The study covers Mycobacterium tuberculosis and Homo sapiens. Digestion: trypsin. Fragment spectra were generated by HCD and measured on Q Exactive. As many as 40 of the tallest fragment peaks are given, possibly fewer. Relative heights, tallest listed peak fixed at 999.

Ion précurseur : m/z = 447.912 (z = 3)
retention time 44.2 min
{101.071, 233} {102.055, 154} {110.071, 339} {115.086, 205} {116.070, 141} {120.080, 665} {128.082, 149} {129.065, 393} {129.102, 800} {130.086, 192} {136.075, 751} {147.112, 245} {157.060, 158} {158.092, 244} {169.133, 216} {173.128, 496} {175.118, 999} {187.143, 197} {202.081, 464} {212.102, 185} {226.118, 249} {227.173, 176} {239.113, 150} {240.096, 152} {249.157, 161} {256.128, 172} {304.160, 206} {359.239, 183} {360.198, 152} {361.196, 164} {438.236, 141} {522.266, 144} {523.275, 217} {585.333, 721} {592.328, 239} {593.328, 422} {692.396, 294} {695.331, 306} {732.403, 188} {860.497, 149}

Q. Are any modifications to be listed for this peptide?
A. Modifications to report: none.

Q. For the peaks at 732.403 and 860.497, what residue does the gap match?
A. The two peaks differ by 128.094; this matches lysine (K), residue mass 128.095.

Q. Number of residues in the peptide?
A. 11 amino acid residues.

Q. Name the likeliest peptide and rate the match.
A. QQPQKFPEALR, secure, 99%

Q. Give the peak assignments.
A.
175.118 y1
359.239 y3
585.333 y5
732.403 y6
860.497 y7
158.092 y1-NH3
239.113 b2-H2O
240.096 b2-NH3
101.071 a1
102.055 E immonium
120.080 F immonium

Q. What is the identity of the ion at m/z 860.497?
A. That peak, m/z 860.497, is y7: the last 7 residues (KFPEALR), charge 1+.

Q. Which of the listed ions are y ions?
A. y1, y3, y5, y6 and y7.